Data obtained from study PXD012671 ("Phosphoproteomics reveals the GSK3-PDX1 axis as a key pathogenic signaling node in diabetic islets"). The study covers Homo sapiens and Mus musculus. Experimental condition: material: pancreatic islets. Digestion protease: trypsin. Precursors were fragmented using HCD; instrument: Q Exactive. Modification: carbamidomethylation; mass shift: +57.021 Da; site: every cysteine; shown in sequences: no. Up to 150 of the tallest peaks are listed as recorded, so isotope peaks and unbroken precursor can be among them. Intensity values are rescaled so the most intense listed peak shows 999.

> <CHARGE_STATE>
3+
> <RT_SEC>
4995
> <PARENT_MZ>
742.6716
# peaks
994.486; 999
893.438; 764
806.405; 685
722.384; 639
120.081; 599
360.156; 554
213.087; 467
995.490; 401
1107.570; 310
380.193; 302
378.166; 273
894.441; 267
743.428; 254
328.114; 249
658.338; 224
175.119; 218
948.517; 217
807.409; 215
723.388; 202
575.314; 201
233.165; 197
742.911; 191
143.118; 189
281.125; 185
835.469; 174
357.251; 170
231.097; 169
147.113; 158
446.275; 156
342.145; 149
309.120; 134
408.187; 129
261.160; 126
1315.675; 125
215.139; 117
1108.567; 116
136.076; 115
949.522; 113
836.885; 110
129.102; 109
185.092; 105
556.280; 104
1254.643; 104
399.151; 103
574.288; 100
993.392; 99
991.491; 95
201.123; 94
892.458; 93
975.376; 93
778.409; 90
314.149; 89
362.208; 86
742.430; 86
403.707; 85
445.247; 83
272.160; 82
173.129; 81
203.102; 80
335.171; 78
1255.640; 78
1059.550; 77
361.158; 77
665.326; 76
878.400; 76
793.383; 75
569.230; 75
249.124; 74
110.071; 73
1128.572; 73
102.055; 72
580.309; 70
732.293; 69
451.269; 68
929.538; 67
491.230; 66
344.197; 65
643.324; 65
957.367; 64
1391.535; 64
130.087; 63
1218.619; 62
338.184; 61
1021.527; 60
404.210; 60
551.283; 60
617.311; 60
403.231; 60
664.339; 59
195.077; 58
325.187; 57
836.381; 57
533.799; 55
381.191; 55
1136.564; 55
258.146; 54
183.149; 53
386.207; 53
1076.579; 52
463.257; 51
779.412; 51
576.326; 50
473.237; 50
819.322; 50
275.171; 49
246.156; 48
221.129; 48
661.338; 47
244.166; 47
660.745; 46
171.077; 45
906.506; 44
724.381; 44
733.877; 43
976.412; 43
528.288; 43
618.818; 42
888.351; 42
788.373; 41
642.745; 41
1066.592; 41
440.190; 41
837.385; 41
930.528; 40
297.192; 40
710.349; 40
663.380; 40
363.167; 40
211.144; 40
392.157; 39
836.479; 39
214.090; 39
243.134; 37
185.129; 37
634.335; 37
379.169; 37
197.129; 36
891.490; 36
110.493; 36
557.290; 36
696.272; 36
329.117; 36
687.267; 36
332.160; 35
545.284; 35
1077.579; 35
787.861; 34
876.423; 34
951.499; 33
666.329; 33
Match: SGSAHEYSSSPDDAIFQ[Deamidated]SLAR 99%
PTMs: deamidation on Q17
Formula: C94H140N26O37
Calculated mass: 2224.9873 Da
Share of listed intensity explained: 23%
Backbone bonds with an ion: 14 of 20
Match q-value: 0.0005
Protein match: Carboxypeptidase E (CPE, P16870)
Location: 263-283
Species: Homo sapiens
Precursor neutral mass: 2224.993 Da
Residues the ladder does not order: S1-H5, S18-L19
Fragment annotation:
- imm E, 102.055
- imm H, 110.071
- imm F, 120.081
- imm Y, 136.076
- y1+, 175.119
- y2+, 246.156
- int. SLA, 272.160
- int. PDD, 328.114
- int. PDD isotope, 329.117
- int. PDDA, 399.151
- b5+, 440.190
- y8-NH3++, 445.247
- y4+, 446.275
- b6+, 569.230
- y5+, 575.314
- y11++, 617.311
- b13++, 660.745
- b14-H2O++, 687.267
- b14++, 696.272
- y6+, 722.384
- y6+ isotope, 723.388
- b7+, 732.293
- b8+, 819.322
- y7+, 835.469
- y7+ isotope, 836.479
- b9-H2O+, 888.351
- y8+, 906.506
- b10-H2O+, 975.376
- b10+, 993.392
- y9+, 1021.527
- y10+, 1136.564
- b14+, 1391.535